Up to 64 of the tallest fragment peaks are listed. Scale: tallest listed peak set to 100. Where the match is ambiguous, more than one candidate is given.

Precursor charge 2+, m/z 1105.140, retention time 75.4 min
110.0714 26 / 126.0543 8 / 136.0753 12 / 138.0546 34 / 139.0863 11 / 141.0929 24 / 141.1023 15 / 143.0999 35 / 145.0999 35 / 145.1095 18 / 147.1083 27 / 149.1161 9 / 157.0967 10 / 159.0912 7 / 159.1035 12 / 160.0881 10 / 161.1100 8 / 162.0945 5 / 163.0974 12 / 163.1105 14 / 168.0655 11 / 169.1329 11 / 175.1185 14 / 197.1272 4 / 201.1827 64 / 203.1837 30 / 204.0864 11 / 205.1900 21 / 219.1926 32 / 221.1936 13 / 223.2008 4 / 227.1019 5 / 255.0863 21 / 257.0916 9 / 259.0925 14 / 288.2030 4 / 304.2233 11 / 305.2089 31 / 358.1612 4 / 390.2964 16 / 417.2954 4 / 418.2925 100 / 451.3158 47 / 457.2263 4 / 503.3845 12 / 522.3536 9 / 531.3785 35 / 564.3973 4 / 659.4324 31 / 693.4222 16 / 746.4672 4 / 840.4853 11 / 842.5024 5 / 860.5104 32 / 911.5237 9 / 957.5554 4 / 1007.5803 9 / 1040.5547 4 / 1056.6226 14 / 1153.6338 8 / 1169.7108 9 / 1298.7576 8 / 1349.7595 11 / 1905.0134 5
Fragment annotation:
- 451.32: y1
- 522.35: y2
- 693.42: y4
- 840.49: y5
- 911.52: y6
- 1040.55: y7
- 1153.63: y8
- 1349.76: y10
- 418.29: b1
- 531.38: b2
- 659.43: b3
- 746.47: b4
- 860.51: b5
- 957.56: b6
- 1056.62: b7
- 1169.71: b8
- 1298.76: b9
- 842.50: b5-H2O
- 390.30: a1
- 503.38: a2
- 305.21: tag ion
Matches: {"[iTRAQ8plex]-LLQSNPVLEAFGNAK[iTRAQ8plex]": "99%"}
Calculated monoisotopic mass: 2208.2728 Da; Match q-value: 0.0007; Neutral mass: 2208.265 Da; Stretches of unproven order: G12-N13

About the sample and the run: This sample is of Homo sapiens origin. Cleavage enzyme: trypsin. Spectrometer: Q Exactive.